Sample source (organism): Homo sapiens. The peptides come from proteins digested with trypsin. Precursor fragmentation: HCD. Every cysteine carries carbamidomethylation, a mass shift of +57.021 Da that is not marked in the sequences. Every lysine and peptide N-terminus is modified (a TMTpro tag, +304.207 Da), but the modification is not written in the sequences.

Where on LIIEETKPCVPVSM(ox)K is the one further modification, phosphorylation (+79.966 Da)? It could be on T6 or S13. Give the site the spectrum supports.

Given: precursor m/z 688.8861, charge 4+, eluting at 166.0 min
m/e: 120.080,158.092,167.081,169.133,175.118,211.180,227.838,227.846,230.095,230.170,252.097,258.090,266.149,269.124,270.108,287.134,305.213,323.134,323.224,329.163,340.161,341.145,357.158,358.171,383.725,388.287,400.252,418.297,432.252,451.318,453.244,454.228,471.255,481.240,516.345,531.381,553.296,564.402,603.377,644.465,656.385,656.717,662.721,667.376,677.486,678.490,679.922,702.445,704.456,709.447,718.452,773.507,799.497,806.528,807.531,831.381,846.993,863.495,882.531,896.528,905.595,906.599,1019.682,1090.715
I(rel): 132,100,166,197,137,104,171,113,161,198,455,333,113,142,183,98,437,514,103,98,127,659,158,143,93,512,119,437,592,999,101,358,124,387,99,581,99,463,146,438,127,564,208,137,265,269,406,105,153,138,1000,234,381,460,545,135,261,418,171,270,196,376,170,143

It is S13, and not T6, that fits y5^2 at 481.240, b7^2 at 718.452 and b10^2 at 896.528. The site is S13, that is, LIIEETKPCVPVS(ph)M(ox)K.

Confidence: 0.99
Identified fragments:
m/z 451.318: y1
m/z 481.240: y5^2
m/z 418.297: b1
m/z 531.381: b2
m/z 644.465: b3
m/z 773.507: b4
m/z 718.452: b7^2
m/z 846.993: b9^2
m/z 896.528: b10^2
m/z 667.376: y3-H3PO4
m/z 383.725: y4-H3PO4^2
m/z 863.495: y5-H3PO4
m/z 432.252: y5-H3PO4^2
m/z 709.447: b7-H2O^2
m/z 357.158: internal PCV
m/z 305.213: whole tag